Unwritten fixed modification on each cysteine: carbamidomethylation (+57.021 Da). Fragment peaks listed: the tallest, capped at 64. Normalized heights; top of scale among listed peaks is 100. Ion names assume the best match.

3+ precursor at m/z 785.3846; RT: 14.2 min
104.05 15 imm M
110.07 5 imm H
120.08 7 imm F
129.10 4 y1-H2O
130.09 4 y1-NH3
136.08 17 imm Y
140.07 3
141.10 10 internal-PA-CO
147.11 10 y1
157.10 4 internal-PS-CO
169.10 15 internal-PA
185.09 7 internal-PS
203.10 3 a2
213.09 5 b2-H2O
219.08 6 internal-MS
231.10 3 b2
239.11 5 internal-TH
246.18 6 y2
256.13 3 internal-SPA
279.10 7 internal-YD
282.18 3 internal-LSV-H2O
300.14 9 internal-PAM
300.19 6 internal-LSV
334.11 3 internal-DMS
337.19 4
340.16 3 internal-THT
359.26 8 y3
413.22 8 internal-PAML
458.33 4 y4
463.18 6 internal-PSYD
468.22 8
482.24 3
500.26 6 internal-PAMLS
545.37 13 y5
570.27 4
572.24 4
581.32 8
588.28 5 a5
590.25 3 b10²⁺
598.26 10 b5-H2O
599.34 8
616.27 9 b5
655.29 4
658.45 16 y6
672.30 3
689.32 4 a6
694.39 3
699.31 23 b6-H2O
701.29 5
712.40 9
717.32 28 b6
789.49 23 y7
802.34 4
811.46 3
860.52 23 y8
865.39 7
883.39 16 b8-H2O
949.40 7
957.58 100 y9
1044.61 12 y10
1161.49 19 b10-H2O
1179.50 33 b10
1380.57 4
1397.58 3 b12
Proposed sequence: ETFTHTPSYDMSPAMLSVLVK
Est. probability: 0.99
Molecular formula: C105H164N24O33S2
Explained intensity: 85%
Bonds covered: 14 of 20

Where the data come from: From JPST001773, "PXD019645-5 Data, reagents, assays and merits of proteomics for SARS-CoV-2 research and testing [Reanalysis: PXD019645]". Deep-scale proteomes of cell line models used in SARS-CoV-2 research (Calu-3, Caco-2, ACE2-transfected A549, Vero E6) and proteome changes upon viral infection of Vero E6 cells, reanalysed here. Proteolytic enzyme: trypsin. Instrument used: Orbitrap Fusion Lumos.